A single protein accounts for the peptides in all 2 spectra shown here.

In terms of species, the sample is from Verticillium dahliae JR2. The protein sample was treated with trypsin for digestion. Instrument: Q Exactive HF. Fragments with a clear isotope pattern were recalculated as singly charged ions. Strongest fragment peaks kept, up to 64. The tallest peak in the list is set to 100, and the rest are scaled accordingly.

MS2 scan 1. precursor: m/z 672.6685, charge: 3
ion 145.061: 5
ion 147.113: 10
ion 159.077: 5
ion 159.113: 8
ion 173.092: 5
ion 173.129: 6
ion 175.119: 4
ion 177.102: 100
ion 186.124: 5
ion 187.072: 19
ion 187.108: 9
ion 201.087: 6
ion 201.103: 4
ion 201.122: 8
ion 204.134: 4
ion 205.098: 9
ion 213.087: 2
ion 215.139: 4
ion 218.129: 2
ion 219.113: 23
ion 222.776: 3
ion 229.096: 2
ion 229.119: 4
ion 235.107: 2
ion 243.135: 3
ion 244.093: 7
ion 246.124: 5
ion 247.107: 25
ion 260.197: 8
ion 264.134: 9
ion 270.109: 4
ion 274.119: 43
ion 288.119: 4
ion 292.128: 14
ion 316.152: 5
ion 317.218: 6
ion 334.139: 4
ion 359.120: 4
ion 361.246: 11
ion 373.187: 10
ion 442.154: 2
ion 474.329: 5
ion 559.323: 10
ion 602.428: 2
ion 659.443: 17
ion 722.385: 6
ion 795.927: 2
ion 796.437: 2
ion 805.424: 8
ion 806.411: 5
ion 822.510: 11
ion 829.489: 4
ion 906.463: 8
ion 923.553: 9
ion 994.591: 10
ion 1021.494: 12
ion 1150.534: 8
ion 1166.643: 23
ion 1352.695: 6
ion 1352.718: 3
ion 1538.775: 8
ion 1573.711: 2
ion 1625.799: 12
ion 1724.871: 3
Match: (cam)-FSVSGEGEGDATYGKLTLK (prob. 90%)
Fragment annotation: 145.06 = internal SG, 147.11 = y1, 159.08 = internal GE-CO, 159.11 = internal SV-CO, 173.09 = internal AT, 177.10 = a1, 186.12 = internal GK, 187.07 = internal GE, 187.11 = internal SV, 205.10 = b1, 215.14 = internal LT, 244.09 = internal GEG, 260.20 = y2, 264.13 = a2, 270.11 = internal DAT-H2O, 274.12 = b2-H2O, 288.12 = internal DAT, 292.13 = b2, 359.12 = internal GEGD, 361.25 = y3, 373.19 = b3-H2O, 474.33 = y4, 602.43 = y5, 659.44 = y6, 822.51 = y7, 906.46 = y18 2+, 923.55 = y8, 994.59 = y9, 1166.64 = y11, 1352.70 = y13, 1538.78 = y15, 1625.80 = y16, 1724.87 = y17

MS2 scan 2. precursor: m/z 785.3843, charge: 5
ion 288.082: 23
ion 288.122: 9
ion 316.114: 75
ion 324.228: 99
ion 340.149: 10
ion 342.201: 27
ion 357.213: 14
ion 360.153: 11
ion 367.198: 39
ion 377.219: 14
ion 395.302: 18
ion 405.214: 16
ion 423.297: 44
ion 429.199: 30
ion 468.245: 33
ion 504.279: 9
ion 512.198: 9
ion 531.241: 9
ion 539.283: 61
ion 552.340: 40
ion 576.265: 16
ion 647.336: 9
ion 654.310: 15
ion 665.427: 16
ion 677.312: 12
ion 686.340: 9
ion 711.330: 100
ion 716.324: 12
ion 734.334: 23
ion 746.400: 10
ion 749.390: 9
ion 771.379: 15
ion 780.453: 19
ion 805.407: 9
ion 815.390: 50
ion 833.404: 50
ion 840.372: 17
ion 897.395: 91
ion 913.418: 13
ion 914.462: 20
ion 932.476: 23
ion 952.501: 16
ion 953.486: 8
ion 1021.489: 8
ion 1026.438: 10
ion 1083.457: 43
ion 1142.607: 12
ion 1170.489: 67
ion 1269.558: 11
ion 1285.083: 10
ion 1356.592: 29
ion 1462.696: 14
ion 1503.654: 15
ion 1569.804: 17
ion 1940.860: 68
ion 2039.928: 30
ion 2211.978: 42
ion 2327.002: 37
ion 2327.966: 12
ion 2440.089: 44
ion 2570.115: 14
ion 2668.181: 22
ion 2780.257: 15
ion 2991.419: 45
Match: GEELFTGVVPILVELDGDVN(deam)GHKFSVSGEGEGDATYGK (prob. 98%)
Fragment annotation: 288.08 = internal DGD, 288.12 = a3, 316.11 = b3, 324.23 = internal PIL, 342.20 = internal LVE, 357.21 = internal TGVV, 367.20 = y3, 405.21 = internal FTGV, 423.30 = internal VPIL, 429.20 = b4, 468.25 = y4, 539.28 = y5, 552.34 = internal PILVE, 576.27 = b5, 654.31 = y6, 665.43 = internal PILVEL, 677.31 = b6, 711.33 = y7, 716.32 = b7-H2O, 734.33 = b7, 805.41 = a8, 815.39 = b8-H2O, 833.40 = b8, 840.37 = y8, 897.40 = y9, 913.42 = y18 2+, 914.46 = b9-H2O, 932.48 = b9, 1026.44 = y10, 1083.46 = y11, 1142.61 = b11, 1170.49 = y12, 1269.56 = y13, 1356.59 = y14, 1503.65 = y15, 1940.86 = y19, 2039.93 = y20, 2211.98 = y22, 2327.00 = y23, 2440.09 = y24, 2668.18 = y26, 2991.42 = y29

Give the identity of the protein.
Green fluorescent protein (GFP, P42212, Aequorea victoria).

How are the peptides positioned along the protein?
GEELFTGVVPILVELDGDVNGHKFSVSGEGEGDATYGK (4-41), FSVSGEGEGDATYGKLTLK (27-45).

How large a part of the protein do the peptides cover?
42 of 238 residues; coverage 18%.